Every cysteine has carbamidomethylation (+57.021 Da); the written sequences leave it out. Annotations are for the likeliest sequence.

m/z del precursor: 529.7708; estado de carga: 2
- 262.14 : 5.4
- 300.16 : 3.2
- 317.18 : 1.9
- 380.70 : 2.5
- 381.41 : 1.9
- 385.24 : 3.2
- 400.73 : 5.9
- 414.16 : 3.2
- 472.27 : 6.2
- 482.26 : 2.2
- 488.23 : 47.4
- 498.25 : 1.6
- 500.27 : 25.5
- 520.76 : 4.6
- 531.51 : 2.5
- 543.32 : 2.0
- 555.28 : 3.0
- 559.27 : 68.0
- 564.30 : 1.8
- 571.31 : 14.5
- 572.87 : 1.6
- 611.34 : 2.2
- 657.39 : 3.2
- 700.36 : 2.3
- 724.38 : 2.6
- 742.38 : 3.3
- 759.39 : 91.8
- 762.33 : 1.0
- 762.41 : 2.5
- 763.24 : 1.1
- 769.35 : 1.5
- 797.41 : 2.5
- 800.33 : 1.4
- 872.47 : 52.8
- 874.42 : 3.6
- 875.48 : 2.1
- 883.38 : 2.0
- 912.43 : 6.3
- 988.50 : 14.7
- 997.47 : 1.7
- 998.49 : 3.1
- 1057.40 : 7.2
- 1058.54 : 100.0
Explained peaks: 488.23 [y4]; 559.27 [y5]; 759.39 [y6]; 872.47 [y7]; 300.16 [b3]; 500.27 [b4]; 571.31 [b5]; 912.43 [b8]; 482.26 [b4-H2O]; 472.27 [a4]; 520.76 [parent-H2O++]; 1058.54 [parent]; 385.24 [internal IK[Lactyl]A]; 498.25 [internal K[Lactyl]APE]
Suggested sequence: ADIK[Lactyl]APEDK
Conf.: 0.90
Other possibilities: none found
Mods: lactylation on K4
Formula: C45H75N11O18
Theoretical neutral mass: 1057.5292 Da
Mass error: -2.0 ppm
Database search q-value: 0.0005
Species: Mus musculus
Precursor neutral mass: 1057.527 Da

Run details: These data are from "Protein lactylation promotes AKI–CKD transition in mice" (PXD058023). Sample: Mus musculus. Experimental condition: material: kidney. Protein digestion was performed with trypsin. Instrument: timsTOF Pro. Where isotope peaks gave a fragment's charge, it was converted to its singly charged m/z.